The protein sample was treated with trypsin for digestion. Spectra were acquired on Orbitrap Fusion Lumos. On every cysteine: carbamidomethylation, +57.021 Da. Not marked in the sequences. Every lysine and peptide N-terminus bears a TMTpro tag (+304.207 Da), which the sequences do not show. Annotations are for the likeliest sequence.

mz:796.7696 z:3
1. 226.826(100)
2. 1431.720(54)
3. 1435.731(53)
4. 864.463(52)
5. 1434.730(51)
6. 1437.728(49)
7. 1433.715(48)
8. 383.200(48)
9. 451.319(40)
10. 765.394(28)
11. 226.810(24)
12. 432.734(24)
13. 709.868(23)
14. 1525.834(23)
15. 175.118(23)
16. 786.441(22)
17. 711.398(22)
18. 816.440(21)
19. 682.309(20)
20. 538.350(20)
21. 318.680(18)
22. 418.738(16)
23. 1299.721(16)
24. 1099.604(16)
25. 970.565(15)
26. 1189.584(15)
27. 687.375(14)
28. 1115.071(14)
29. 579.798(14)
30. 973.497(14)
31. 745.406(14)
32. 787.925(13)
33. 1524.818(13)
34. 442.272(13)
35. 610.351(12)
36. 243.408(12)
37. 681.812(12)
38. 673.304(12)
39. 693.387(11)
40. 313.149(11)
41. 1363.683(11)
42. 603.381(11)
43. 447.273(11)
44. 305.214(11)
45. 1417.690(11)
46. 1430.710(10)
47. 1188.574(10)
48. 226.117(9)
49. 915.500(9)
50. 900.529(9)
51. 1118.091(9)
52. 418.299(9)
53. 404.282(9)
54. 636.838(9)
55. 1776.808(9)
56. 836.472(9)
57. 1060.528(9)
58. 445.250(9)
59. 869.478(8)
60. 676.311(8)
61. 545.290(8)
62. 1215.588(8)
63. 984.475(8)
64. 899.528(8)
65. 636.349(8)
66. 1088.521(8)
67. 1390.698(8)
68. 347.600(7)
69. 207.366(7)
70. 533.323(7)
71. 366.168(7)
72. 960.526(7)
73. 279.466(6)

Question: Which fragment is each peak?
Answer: 864.463 -> b5, 383.200 -> b4^2, 765.394 -> b4, 432.734 -> b5^2, 709.868 -> b10^2, 175.118 -> y1, 786.441 -> y8, 318.680 -> b3^2, 1299.721 -> y13, 1099.604 -> y11, 970.565 -> y10, 687.375 -> y7, 579.798 -> b8-18^2, 442.272 -> b1, 313.149 -> int PQS, 305.214 -> intact tag, 636.838 -> b9-17^2, 836.472 -> a5, 445.250 -> y5, 545.290 -> b7^2, 899.528 -> y9, 636.349 -> b3

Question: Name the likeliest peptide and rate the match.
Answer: HHGEVPQSLEALVELGGVGR
Conf.: secure, 99%